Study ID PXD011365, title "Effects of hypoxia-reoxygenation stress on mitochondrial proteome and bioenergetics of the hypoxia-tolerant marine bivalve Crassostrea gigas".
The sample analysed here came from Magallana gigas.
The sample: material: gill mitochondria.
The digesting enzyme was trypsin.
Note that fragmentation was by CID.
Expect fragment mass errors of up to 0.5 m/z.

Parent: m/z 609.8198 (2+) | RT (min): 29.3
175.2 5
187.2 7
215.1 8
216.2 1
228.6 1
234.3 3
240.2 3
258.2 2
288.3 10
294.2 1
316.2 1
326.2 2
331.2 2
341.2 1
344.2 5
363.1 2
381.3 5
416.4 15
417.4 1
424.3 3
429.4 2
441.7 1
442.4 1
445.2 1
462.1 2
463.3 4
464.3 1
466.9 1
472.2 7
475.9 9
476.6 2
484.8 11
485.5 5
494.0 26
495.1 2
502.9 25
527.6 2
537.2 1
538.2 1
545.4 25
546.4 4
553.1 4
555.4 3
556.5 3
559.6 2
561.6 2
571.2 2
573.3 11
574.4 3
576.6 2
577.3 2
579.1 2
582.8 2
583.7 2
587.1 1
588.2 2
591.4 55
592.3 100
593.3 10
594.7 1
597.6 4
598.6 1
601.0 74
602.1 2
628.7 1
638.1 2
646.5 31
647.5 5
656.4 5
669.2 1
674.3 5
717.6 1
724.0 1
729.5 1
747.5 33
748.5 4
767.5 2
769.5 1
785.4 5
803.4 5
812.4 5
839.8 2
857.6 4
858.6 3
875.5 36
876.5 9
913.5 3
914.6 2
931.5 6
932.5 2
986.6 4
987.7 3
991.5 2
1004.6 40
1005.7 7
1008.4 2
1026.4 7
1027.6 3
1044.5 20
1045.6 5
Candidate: TLEQTTEQIR
Probability correct: 99%
Molecular formula: C50H87N15O20
Precursor error: -0.1 ppm
Share of listed intensity explained: 60%
Bond coverage: 8 of 9
Residues whose order the peaks leave open: T1-L2
Peaks accounted for: y1 175.2, a2 187.2, b2 215.1, y2 288.3, b3 344.2, y3 416.4, y3 isotope 417.4, b4 472.2, y8-H2O 2+ 494.0, y8 2+ 502.9, y4 545.4, y4 isotope 546.4, b5 573.3, b5 isotope 574.4, precursor-H2O 2+ 601.0, y5 646.5, y5 isotope 647.5, b6-H2O 656.4, b6 674.3, y6 747.5, y6 isotope 748.5, b7-H2O 785.4, b7 803.4, y7-H2O 857.6, y7-H2O isotope 858.6, y7 875.5, y7 isotope 876.5, b8-H2O 913.5, b8-H2O isotope 914.6, b8 931.5, b8 isotope 932.5, y8-H2O 986.6, y8-H2O isotope 987.7, y8 1004.6, y8 isotope 1005.7, b9 1044.5, b9 isotope 1045.6